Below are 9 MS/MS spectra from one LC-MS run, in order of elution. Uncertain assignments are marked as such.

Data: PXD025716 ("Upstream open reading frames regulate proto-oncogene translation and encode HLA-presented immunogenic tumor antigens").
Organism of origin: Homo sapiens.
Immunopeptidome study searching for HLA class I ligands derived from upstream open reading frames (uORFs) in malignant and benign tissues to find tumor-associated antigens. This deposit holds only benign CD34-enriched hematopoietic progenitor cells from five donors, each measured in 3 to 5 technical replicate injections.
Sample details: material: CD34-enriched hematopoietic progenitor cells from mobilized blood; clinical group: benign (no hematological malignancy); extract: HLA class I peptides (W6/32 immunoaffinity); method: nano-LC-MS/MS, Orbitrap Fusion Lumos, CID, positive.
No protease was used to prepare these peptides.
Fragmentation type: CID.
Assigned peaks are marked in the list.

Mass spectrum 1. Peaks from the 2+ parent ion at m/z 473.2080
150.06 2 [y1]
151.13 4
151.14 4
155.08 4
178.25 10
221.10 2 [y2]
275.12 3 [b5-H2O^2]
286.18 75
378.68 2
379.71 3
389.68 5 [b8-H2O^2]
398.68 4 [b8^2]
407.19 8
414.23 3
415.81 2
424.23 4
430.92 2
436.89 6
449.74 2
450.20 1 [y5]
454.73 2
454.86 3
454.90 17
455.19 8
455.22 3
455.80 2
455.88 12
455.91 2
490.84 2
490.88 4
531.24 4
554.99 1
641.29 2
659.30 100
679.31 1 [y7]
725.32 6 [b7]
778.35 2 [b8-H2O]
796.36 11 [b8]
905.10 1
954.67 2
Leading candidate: EHTQAGTAM
Certainty: 90%
Monoisotopic mass: 944.4022 Da
From protein: Polycomb group protein ASXL1 (ASXL1, Q8IXJ9)
Organism: Homo sapiens
Neutral mass: 944.401 Da
Residues whose order the peaks leave open: E1-H2, T3-Q4, A5-T7

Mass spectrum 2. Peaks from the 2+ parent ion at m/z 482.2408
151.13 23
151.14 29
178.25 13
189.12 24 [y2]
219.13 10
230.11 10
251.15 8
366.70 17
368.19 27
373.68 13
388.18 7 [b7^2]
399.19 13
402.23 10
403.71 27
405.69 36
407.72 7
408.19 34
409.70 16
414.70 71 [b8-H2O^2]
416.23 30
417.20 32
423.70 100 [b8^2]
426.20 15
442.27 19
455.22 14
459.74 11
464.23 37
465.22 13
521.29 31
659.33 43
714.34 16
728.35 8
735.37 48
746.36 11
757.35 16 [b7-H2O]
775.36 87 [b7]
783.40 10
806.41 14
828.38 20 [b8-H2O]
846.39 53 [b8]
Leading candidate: ERDTSSVAV
Certainty: 90%
Monoisotopic mass: 962.4669 Da
From protein: RNA polymerase II-associated protein 1 (RPAP1, Q9BWH6)
Organism: Homo sapiens
Neutral mass: 962.467 Da
Residues whose order the peaks leave open: E1-V7

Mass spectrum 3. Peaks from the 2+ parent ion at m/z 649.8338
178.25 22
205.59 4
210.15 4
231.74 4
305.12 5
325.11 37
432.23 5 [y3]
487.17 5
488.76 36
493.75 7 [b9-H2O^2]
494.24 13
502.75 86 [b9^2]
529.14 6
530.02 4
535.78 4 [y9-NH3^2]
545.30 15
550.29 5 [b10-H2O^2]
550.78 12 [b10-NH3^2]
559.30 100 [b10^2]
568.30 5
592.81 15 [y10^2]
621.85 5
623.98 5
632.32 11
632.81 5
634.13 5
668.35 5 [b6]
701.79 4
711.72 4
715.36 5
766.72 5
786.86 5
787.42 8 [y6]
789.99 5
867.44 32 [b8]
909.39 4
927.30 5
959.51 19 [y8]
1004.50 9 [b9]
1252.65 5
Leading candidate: NPQTARQAHLY
Certainty: 99%
Monoisotopic mass: 1297.6527 Da
From protein: Pyruvate kinase PKM (PKM, P14618)
Organism: Homo sapiens
Neutral mass: 1297.653 Da
Residues whose order the peaks leave open: P2-Q3, T4-A5, Q7-A8

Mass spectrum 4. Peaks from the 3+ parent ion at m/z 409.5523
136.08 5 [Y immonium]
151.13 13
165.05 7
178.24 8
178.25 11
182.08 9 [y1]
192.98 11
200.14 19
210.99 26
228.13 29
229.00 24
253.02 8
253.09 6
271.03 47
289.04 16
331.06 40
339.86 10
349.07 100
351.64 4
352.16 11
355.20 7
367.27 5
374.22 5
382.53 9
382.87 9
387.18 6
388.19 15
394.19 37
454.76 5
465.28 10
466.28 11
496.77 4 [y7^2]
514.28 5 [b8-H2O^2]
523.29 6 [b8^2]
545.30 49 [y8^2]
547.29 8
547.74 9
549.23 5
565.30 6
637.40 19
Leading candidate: HPLLHRQYY
Certainty: 65%
Neutral mass: 1225.635 Da

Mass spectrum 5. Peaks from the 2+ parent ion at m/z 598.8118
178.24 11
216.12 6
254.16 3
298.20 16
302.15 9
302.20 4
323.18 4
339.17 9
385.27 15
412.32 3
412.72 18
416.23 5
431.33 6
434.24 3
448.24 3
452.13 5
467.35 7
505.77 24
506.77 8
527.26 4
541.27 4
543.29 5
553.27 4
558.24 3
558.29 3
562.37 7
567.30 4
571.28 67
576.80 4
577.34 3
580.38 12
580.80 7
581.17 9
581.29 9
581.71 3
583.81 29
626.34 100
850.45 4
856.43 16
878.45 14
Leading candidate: no peptide assigned
Neutral mass: 1195.609 Da

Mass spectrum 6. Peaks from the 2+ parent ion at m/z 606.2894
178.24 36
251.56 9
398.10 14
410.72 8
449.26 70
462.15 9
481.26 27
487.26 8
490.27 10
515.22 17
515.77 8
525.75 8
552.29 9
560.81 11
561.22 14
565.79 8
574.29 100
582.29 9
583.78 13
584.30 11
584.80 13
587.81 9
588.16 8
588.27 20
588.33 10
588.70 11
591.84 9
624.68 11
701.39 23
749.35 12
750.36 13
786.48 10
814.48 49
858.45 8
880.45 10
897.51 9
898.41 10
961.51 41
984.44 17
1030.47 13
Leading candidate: none found
Neutral mass: 1210.564 Da

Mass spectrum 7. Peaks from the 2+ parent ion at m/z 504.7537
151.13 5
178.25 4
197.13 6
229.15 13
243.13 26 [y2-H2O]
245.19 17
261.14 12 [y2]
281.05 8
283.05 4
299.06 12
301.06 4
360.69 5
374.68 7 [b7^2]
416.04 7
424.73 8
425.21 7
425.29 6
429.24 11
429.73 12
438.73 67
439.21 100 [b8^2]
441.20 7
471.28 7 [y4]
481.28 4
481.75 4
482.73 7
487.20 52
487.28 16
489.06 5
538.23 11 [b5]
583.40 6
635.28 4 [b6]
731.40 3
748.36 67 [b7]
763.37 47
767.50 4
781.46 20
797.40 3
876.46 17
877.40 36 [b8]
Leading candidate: AHDVDPIEL
Certainty: 55%
Not ruled out: THPSDPLEL (prob. 10%)
The fragments do not clearly separate these candidates.
Neutral mass: 1007.493 Da

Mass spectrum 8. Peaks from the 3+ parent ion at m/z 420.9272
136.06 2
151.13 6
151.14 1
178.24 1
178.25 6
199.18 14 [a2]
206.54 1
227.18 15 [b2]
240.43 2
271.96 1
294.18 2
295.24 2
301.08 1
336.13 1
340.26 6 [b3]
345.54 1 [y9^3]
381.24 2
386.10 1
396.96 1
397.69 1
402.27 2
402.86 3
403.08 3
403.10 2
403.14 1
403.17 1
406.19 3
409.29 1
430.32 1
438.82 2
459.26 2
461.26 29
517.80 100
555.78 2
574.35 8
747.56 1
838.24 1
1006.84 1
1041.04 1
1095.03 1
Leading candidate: LLLILLCM[Oxidation]SLL
Certainty: 30%
Not ruled out: ILIAYRDRLK (prob. 10%); ILILLLGTGHGPG (prob. 5%)
The fragments do not clearly separate these candidates.
Neutral mass: 1259.760 Da

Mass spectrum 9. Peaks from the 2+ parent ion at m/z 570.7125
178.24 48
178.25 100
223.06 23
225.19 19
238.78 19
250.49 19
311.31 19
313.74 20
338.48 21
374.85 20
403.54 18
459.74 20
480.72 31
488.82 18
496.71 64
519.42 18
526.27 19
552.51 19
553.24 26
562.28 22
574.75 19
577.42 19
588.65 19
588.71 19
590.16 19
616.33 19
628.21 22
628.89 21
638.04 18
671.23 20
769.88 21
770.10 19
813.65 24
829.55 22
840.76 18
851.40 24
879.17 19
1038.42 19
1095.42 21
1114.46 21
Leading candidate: unidentified
Neutral mass: 1139.410 Da